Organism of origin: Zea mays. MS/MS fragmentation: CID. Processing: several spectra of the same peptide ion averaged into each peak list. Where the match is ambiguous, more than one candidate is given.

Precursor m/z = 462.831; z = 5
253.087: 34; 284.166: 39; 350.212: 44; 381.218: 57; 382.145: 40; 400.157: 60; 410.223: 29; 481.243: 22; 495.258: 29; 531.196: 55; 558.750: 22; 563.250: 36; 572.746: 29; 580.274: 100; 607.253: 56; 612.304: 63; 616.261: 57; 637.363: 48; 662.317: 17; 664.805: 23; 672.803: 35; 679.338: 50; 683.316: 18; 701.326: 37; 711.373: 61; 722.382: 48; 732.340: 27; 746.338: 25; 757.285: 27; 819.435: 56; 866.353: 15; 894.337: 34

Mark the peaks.
284.166 (y2 +HK), 381.218 (y3 +P), 495.258 (y4 +N), 722.382 (y6 +NL), 819.435 (y7 +P), 410.223 (y7++), 253.087 (b2 +HD), 400.157 (b3 +F), 531.196 (b4 +M), 757.285 (b6 +PE), 894.337 (b7 +H), 572.746 (b9++ +IH), 616.261 (b10++ +S), 672.803 (b11++ +L), 746.338 (b12++ +F), 382.145 (b3-H2O), 607.253 (b10-H2O++), 866.353 (a7), 701.326 (int(PEHIHS))

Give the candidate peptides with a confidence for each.
HDFMPEHIHSLFPNLNPHK 0.99

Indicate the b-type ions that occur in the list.
b2, b3, b4, b6, b7, b9, b10, b11 and b12.

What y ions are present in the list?
y2, y3, y4, y6 and y7.

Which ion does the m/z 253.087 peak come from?
The peak at m/z 253.087 belongs to b2, i.e. the first 2 residues (HD), charge 1+.